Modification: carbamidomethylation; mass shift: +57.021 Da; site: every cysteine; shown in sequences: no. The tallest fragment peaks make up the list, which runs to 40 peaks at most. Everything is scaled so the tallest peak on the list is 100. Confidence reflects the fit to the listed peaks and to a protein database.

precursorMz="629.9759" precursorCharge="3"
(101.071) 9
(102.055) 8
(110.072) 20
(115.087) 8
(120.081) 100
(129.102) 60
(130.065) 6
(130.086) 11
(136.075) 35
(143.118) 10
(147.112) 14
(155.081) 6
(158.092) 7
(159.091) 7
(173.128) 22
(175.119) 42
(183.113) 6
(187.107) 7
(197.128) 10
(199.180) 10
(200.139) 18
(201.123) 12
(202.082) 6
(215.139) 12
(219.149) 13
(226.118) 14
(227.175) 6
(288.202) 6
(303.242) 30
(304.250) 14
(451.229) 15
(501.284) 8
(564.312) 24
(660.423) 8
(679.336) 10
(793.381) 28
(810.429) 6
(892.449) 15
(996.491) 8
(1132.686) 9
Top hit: KAMGIM[+15.9949]NSFVNDIFER
Confidence in the match: 0.98
Calculated monoisotopic mass: 1886.9019 Da | Share of listed intensity explained: 46% | Bonds covered: 8 of 15 | Measured neutral mass: 1886.906 Da | Order not fixed by the main ion series: K1-A2, M3-I5, M6-F9, F14-E15
Fragment matches: 102.055 immonium E | 120.081 immonium F | 158.092 y1-NH3 | 175.119 y1 | 183.113 b2-NH3 | 200.139 b2 | 202.082 internal NS | 226.118 y3++ | 451.229 y3 | 501.284 b5 | 564.312 y4 | 679.336 y5 | 793.381 y6 | 892.449 y7

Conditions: Species: Homo sapiens. Experimental condition: material: peripheral blood mononuclear cells; treatment: inflammatory stimulation plus dexamethasone; extract: nuclear proteins; method: Q Exactive LC-MS/MS. Fragmentation type: HCD.